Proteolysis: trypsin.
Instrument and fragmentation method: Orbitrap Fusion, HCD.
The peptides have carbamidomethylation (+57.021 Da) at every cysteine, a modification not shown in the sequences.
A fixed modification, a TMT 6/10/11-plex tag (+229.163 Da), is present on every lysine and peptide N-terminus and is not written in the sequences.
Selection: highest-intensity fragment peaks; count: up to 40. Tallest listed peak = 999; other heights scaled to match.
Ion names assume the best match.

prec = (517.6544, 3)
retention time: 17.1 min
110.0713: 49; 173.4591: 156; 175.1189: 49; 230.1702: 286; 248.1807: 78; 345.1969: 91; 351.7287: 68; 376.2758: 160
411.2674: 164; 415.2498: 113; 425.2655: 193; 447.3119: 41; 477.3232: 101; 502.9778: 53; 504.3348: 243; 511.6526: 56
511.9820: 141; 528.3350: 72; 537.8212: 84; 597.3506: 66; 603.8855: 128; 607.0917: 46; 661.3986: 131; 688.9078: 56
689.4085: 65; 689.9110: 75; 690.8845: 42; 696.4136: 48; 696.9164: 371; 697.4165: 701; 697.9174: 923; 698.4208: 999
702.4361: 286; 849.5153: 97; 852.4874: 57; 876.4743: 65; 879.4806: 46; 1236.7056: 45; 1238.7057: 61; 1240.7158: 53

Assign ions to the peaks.
y1 +K 376.28
y2 +T 477.32
y4 +PQ 702.44
y6^2+ +KF 603.89
b1 +D 345.20
b2^2+ +K 351.73
b3 +F 849.52
b3^2+ 425.27
b5^2+ +PQ 537.82
prec-18^3+ 511.65
prec-17^3+ 511.98
whole tag 230.17

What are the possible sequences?
DKFPQTK
Conf.: secure

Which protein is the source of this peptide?
Uncharacterized protein SPEM3 (SPEM3, A0A1B0GUW6), residues 531 to 537.

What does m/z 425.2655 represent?
You are looking at b3^2+ at m/z 425.2655, which corresponds to the first 3 residues (DKF), charge 2+.